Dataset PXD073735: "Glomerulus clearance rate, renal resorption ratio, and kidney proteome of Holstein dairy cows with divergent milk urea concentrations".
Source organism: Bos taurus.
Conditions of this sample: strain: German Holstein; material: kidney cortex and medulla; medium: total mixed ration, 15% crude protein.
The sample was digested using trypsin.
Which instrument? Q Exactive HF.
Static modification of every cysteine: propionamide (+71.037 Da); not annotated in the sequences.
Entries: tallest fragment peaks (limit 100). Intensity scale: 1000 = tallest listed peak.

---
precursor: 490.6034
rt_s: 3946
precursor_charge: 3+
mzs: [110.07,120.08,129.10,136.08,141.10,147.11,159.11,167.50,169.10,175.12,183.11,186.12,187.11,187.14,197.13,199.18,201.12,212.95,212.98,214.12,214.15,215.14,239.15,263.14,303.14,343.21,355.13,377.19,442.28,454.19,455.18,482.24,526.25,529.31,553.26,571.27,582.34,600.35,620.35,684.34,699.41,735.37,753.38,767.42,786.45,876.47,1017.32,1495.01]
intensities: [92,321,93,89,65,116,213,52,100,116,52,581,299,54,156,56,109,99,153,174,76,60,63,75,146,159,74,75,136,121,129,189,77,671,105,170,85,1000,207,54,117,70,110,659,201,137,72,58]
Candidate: QIDDVLSVASVRPA - high
Mods: none
Molecular formula: C63H108N18O22
Precursor mass error: -0.1 ppm
Intensity explained: 45%
Cleavages seen: 8 of 13
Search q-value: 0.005
Protein match: Aldo-keto reductase family 1 member A1 (AKR1A1, Q3ZCJ2)
Species: Bos taurus
Measured neutral mass: 1468.788 Da
Cleavage: one end was not made by the enzyme
Residues the ladder does not order: Q1-V5, P13-A14
Explained peaks: 600.35 = y6, 529.31 = y5, 187.11 = y2, 786.45 = y8, 571.27 = b5, 343.21 = y3, 442.28 = y4, 455.18 = b4-NH3, 454.19 = b4-H2O, 699.41 = y7, 753.38 = b7-H2O, 201.12 = int LS, 553.26 = b5-H2O, 169.10 = y2-H2O, 582.34 = y6-H2O, 214.15 = a2, 183.11 = int LS-H2O